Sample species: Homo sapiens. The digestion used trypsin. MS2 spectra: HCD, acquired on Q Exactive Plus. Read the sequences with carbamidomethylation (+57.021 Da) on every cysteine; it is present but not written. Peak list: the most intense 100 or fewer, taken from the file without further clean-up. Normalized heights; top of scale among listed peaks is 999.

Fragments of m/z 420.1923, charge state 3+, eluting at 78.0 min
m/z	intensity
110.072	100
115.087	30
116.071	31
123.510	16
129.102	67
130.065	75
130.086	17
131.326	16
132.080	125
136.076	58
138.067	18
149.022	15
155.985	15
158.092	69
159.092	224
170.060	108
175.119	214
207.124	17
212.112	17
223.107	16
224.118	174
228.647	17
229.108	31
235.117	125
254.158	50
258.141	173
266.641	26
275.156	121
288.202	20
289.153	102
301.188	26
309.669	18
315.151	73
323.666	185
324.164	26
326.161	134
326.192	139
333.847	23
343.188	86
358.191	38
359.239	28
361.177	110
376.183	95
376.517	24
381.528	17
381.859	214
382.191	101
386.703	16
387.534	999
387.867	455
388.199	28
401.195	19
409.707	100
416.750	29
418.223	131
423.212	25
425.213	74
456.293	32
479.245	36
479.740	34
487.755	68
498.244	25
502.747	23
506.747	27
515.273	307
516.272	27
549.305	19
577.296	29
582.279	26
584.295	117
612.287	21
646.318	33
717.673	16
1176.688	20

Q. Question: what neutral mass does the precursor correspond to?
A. Applying (m/z − 1.00728) × 3 yields 1257.555 Da.

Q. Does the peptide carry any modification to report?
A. Yes (phosphorylation on S5).

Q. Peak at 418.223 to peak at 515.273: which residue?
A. Spacing 97.050 -> proline (P), residue mass 97.053.

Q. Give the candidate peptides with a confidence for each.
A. WRPHS[Phospho]PGWR, 99%

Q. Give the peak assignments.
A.
175.119  y1+
418.223  y3+
515.273  y4+
258.141  y4++
343.188  b2+
577.296  b4+
289.153  b4++
158.092  y1-NH3+
401.195  y3-NH3+
498.244  y4-NH3+
584.295  y5-H3PO4+
361.177  y6-H3PO4++
409.707  y7-H3PO4++
487.755  y8-H3PO4++
326.161  b2-NH3+
423.212  b3-NH3+
212.112  b3-NH3++
646.318  b5-H3PO4+
323.666  b5-H3PO4++
549.305  a4+
387.534  p-H3PO4+++
207.124  int(PH-CO)
235.117  int(PH)
110.072  imm H
159.092  imm W
324.164  b5-H3PO4++ M+1
387.867  p-H3PO4+++ M+1
388.199  p-H3PO4+++ M+2
516.272  y4+ M+1

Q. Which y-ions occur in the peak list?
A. y1, y3 and y4.